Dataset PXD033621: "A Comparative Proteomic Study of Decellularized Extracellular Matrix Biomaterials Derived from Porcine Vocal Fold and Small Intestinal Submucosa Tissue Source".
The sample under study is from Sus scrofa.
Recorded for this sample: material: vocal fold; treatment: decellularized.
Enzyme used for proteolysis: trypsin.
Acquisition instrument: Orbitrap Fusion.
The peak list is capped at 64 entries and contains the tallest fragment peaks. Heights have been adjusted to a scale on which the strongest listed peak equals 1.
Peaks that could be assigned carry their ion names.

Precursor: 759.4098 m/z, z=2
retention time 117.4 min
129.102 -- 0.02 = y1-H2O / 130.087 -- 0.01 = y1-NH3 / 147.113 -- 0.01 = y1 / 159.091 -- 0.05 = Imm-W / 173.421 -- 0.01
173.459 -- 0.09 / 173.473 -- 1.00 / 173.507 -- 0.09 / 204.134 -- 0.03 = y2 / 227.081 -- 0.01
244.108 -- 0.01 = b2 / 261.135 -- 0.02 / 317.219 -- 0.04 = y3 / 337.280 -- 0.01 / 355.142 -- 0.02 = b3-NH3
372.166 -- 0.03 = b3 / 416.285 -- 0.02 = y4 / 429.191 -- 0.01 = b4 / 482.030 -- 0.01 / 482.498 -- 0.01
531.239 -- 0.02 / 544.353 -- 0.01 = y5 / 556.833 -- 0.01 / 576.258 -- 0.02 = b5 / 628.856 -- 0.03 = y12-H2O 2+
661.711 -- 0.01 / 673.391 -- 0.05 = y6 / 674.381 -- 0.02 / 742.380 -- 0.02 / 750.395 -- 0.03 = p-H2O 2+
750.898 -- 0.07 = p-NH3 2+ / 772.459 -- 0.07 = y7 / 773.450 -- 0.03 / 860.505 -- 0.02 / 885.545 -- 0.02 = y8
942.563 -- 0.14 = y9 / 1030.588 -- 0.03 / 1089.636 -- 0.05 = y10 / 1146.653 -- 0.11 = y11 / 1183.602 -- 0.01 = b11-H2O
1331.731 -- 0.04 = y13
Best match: WGQGFGLVEQVLGK
Est. probability: 0.99
Modifications: none | Error: +0.8 ppm | Intensity explained: 39% | Precursor neutral mass: 1516.805 Da